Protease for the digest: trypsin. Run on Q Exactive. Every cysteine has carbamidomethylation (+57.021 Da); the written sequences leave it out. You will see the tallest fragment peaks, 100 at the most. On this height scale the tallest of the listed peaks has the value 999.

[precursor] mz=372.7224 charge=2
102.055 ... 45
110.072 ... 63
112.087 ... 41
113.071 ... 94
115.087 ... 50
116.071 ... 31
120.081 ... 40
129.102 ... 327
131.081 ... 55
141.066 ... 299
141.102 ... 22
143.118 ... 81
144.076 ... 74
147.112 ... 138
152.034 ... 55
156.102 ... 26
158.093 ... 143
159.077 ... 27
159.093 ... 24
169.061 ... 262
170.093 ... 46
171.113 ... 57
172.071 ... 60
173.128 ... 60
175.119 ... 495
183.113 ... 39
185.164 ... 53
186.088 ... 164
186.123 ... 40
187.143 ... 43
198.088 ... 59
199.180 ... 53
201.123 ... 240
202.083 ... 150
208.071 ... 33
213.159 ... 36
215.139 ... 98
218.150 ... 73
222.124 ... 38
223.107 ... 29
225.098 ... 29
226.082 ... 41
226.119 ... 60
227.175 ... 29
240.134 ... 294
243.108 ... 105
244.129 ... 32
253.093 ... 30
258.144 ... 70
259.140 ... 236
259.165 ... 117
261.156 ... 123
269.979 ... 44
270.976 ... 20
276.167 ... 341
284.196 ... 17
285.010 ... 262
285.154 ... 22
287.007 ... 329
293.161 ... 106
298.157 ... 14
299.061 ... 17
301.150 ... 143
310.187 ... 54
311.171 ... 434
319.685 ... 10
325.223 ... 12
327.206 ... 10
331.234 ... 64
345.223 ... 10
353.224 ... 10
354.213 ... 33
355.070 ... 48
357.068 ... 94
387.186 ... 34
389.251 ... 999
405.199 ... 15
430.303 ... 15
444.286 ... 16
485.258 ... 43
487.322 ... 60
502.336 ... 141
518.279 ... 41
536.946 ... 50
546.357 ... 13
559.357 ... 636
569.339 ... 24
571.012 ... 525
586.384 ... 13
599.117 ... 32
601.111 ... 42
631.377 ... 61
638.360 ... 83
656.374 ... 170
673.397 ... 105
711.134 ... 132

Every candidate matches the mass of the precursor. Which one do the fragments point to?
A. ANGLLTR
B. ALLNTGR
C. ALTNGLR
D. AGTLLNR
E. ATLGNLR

The answer is A. Matches among the b and y ions: 8 for A, 2 for B, 3 for C, 2 for D and 2 for E.

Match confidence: near certain
Annotated peaks: y3 at 389.25, y5 at 559.36, y1 at 175.12, y2 at 276.17, b2-17 at 169.06, y2-17 at 259.14, y6-17 at 656.37, b2 at 186.09, a2 at 158.09, y4 at 502.34, b3 at 243.11, y6 at 673.40, b3-17 at 226.08, immonium R-17 at 112.09, b3-18 at 225.10, internal NGL at 285.15, internal GLL at 284.20